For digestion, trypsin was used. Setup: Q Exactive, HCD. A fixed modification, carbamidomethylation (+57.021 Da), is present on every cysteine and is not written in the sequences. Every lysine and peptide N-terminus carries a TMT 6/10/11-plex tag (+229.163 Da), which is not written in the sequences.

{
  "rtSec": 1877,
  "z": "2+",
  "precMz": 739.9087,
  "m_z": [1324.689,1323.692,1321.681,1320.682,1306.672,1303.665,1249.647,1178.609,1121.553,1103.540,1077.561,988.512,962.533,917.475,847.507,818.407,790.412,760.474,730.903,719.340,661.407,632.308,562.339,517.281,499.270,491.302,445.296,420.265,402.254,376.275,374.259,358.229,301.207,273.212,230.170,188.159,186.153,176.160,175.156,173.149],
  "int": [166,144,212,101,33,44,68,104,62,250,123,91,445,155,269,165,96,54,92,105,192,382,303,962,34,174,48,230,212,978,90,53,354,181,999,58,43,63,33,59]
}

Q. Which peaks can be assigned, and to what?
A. 230.170 -> whole tag, 273.212 -> a1, 301.207 -> b1, 374.259 -> a2, 376.275 -> y1, 402.254 -> b2, 491.302 -> y2, 499.270 -> b3-H2O, 517.281 -> b3, 562.339 -> y3, 632.308 -> b4, 661.407 -> y4, 719.340 -> b5, 730.903 -> prec-H2O++, 760.474 -> y5, 790.412 -> a6, 818.407 -> b6, 847.507 -> y6, 917.475 -> b7, 962.533 -> y7, 988.512 -> b8, 1077.561 -> y8, 1103.540 -> b9, 1178.609 -> y9

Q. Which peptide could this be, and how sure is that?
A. ATN[Deamidated]DSVVADK
Confidence in the match: very strong, 99%

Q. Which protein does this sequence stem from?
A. Proteasome subunit beta type-10 (Psmb10, Q4KM35), residues 59 to 68.

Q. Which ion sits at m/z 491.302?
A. Ion: y2. m/z: 491.302. Corresponds to the last 2 residues (DK), charge 1+.

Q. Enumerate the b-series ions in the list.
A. b1, b2, b3, b4, b5, b6, b7, b8 and b9.

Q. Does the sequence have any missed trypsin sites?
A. No site was missed.